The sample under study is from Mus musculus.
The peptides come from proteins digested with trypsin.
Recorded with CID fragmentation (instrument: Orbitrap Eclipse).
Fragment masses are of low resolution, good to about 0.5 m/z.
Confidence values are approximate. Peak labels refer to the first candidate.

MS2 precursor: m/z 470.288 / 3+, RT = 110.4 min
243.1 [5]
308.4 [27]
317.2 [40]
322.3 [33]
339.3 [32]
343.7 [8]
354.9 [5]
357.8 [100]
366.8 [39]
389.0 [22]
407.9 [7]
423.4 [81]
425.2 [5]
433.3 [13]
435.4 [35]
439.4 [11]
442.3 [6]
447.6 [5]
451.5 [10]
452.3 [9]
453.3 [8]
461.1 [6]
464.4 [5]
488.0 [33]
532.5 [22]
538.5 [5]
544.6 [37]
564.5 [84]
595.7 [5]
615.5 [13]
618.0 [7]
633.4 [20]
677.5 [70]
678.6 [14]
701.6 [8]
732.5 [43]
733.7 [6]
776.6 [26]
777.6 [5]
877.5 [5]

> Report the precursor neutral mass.
1407.842 Da [(m/z − 1.00728) × 3].

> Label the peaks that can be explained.
m/z 322.3: y2+
m/z 435.4: y3+
m/z 564.5: y4+
m/z 677.5: y5+
m/z 339.3: y5++
m/z 776.6: y6+
m/z 389.0: y6++
m/z 877.5: y7+
m/z 439.4: y7++
m/z 433.3: b1+
m/z 532.5: b2+
m/z 633.4: b3+
m/z 732.5: b4+
m/z 366.8: b4++
m/z 423.4: b5++
m/z 488.0: b6++
m/z 544.6: b7++
m/z 618.0: b8++
m/z 615.5: b3-H2O+
m/z 357.8: b4-H2O++
m/z 464.4: precursor-H2O+++
m/z 678.6: y5+ isotope
m/z 733.7: b4+ isotope
m/z 777.6: y6+ isotope

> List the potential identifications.
(tmtpro)-QVTVLELFR (0.99)

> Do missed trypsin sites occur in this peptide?
None.

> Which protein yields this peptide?
Solute carrier family 2, facilitated glucose transporter member 3 (Slc2a3, P32037), residues 254 to 262.